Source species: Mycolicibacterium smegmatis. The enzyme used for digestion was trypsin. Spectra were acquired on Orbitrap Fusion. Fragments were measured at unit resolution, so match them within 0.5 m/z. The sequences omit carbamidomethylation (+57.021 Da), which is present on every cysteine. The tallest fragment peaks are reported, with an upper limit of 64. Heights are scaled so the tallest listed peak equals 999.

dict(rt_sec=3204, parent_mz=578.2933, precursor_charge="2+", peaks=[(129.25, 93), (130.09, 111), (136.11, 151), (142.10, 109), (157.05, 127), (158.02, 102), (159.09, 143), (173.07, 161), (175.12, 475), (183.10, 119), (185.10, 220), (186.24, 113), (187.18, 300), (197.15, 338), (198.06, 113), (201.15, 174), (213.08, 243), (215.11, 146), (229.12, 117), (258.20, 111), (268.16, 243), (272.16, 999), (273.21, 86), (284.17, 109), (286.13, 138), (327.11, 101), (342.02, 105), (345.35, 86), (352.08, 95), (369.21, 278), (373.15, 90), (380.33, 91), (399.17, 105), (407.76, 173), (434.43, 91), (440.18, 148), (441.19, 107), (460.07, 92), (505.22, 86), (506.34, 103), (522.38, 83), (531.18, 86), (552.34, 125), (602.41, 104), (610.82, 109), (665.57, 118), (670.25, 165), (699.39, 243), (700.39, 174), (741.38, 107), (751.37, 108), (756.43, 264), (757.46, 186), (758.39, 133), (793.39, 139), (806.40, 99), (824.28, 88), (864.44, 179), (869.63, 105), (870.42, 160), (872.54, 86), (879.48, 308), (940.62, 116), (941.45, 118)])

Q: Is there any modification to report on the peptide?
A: No modification to report.

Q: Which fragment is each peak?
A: {"175.12": "y1 +R", "272.16": "y2 +P", "670.25": "y5 +PWD", "741.38": "y6 +A", "870.42": "y7 +E", "941.45": "y8 +A", "215.11": "b2 +LT", "286.13": "b3 +A", "157.05": "y1-H2O", "369.21": "y3-H2O", "197.15": "b2-H2O", "268.16": "b3-H2O", "751.37": "b7-H2O", "187.18": "a2", "258.20": "a3", "159.09": "imm W"}

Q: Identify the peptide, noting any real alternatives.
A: {"LTAEAPWDPR": "confident, 99%"}